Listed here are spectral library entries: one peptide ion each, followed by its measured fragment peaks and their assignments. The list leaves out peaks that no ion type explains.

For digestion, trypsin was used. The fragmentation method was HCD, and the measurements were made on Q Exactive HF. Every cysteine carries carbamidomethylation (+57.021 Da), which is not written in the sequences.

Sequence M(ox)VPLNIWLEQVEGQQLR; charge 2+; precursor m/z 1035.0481
1498.804,9 [y_12+]  1385.715,50 [y_11+]  1199.643,33 [y_10+]
1086.561,36 [y_9+]  957.521,21 [y_8+]  737.431,8 [int. PLNIWL]
730.384,27 [y_6+]  684.373,12 [b_6+]  624.349,9 [int. PLNIW]
601.341,32 [y_5+]  438.271,42 [int. PLNI]  416.265,11 [y_3+]
325.186,100 [int. PLN]  288.202,8 [y_2+]  247.111,24 [b_2+]
219.116,85 [a_2+]  175.119,67 [y_1+]  159.091,8 [immonium W]
104.053,8 [immonium M]
Est. probability: 0.99

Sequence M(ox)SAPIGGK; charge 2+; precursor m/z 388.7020
629.360,13 [y_7+]  542.329,22 [y_6+]  471.291,100 [y_5+]
380.190,10 [p-NH3++]  374.238,28 [y_4+]  306.178,25 [y_7-H2O++]
306.112,12 [b_3+]  261.155,91 [y_3+]  242.112,13 [b_3-CH4SO+]
236.149,80 [y_5++]  235.074,30 [b_2+]  207.080,14 [a_2+]
204.134,25 [y_2+]  147.112,26 [y_1+]  130.086,19 [y_1-NH3+]
129.102,99 [y_1-H2O+]  104.053,10 [immonium M]
Est. probability: 0.99